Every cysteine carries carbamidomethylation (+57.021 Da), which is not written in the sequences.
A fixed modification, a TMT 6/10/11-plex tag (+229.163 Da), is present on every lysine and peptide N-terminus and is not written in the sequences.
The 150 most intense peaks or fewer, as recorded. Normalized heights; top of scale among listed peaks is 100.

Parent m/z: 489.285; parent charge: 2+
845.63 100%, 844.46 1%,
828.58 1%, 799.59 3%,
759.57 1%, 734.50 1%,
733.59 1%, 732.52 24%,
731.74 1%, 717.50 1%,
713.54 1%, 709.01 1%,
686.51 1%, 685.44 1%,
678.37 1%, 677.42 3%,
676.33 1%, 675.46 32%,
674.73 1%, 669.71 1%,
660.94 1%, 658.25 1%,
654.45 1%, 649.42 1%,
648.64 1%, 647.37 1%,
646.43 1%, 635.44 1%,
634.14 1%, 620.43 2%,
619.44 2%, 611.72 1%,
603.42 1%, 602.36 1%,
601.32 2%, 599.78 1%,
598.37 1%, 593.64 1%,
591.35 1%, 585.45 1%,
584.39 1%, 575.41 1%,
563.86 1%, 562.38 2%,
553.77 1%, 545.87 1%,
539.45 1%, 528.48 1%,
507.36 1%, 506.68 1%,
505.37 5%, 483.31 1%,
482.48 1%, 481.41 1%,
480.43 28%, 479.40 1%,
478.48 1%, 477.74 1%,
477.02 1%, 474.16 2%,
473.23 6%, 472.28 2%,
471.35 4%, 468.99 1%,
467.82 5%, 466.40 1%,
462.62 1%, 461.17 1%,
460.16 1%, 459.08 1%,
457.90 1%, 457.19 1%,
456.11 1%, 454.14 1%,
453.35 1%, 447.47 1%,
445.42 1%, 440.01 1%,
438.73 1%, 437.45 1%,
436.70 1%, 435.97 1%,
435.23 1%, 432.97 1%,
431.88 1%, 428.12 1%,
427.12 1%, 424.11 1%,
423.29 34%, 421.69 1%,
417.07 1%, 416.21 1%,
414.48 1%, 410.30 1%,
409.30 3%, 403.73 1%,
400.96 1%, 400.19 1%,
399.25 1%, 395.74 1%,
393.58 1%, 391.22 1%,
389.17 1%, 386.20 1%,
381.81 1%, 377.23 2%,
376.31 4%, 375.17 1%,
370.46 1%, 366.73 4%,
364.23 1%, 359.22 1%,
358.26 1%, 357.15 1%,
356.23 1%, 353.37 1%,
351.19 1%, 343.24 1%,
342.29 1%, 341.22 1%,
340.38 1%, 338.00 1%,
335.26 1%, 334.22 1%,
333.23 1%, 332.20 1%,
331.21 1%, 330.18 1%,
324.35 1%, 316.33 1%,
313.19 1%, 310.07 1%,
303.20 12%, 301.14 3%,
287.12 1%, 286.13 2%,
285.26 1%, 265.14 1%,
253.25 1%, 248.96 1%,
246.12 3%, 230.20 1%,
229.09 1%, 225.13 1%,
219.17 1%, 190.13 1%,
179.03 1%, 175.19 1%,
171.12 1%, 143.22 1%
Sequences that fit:
- FQGLGLN, probability 0.99
Modifications: only the fixed ones; Elemental formula: C42[13C]4H73N10[15N]O12; Calculated monoisotopic mass: 976.5545 Da; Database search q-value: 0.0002; Protein: Adenylate cyclase type 7 (ADCY7, P51828); Residues: 1074-1080; Protein's organism: Homo sapiens; Precursor neutral mass: 976.555 Da; Order taken from the database: F1-Q2, G3-L4
Fragment assignments: 845.63 b6 | 675.46 b4 | 480.43 p-H2O 2+ | 732.52 b5 | 303.20 y3 | 473.23 y5 | 505.37 b2 | 246.12 y2 | 474.16 y5 isotope | 676.33 b4 isotope | 733.59 b5 isotope

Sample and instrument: The analysed material came from Homo sapiens. Conditions of this sample: run type: fraction series; strain: Jurkat; material: cells; health: T-cell acute lymphoblastic leukemia cell line; time: 4 hours; tmt channels: vehicle (DMSO) x3, ALV1 1 µM, ALV2 1 µM; fraction: 16. Digestion enzyme: trypsin. Tandem mass spectra were obtained on Orbitrap Fusion Lumos by means of CID fragmentation. Expect fragment mass errors of up to 0.5 m/z.